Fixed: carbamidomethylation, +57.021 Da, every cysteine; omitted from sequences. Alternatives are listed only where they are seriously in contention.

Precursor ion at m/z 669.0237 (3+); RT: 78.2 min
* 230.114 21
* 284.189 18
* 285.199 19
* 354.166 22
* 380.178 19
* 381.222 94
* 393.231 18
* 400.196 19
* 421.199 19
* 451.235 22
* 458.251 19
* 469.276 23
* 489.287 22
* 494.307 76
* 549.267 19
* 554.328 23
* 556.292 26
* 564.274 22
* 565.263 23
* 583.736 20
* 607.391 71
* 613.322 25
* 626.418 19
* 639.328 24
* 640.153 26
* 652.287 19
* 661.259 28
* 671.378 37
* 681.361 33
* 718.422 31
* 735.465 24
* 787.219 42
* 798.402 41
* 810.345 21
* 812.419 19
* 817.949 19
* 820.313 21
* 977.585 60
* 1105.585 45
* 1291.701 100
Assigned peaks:
230.114  ATG internal
354.166  b3-H2O
381.222  y3
489.287  y8^2+
494.307  y4
607.391  y5
718.422  y6-NH3
735.465  y6
977.585  y8
1291.701  y12
Peptide matches: {"ELEATGLGGAELEQLLPHK": "90%"}
Chemical formula: C88H145N23O30
Intensity explained: 42%
Backbone bonds with an ion: 6 of 18
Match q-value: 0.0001
Order not shown by the fragments: E1-L7, G8-E11, L12-E13, P17-K19

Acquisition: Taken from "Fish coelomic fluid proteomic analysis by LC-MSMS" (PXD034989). The digestion used trypsin. Spectra were acquired on timsTOF Pro.